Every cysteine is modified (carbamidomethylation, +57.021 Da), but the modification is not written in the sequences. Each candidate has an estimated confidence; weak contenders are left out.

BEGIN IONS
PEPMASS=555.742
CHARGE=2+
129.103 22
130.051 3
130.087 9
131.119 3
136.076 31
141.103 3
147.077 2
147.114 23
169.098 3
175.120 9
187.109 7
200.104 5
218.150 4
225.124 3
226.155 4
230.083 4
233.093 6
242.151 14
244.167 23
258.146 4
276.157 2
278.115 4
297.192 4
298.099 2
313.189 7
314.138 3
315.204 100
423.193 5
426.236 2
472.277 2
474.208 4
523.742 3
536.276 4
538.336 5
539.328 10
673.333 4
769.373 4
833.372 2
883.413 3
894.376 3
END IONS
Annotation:
136.076 imm. Y
147.114 y1
129.103 y1-H2O
130.087 y1-NH3
423.193 y3
278.115 b2
258.146 y2-H2O
536.276 y4
769.373 y6-CH4SO
474.208 y7^2
673.333 y5
523.742 prec-CH4SO^2
883.413 y7-CH4SO
472.277 y4-CH4SO
833.372 y6
276.157 y2
Peptide: YNCHLM(+15.99)EK - 99%
Modifications: oxidation on M6
Elemental formula: C46H71N13O15S2
Theoretical neutral mass: 1109.4634 Da
Explained intensity: 36%
Backbone bonds with an ion: 7 of 7
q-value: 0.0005
Precursor neutral mass: 1109.469 Da

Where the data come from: The analysed material came from Arabidopsis thaliana. Soluble protein extracts from 6-day-old seedlings grown on plates with or without the plastid translation inhibitor lincomycin were analysed by DDA proteomics to find chloroplast transit peptide fragments. Wild type and gun1 mutants were compared; the runs here are wild type (Col-0) only. Conditions of this sample: strain: Col-0; genotype: wild type; material: seedlings (cotyledons); treatment: none (no lincomycin); time: 6 days after sowing; extract: soluble protein fraction. Proteins were subjected to digestion with trypsin. Acquisition was done on Q Exactive.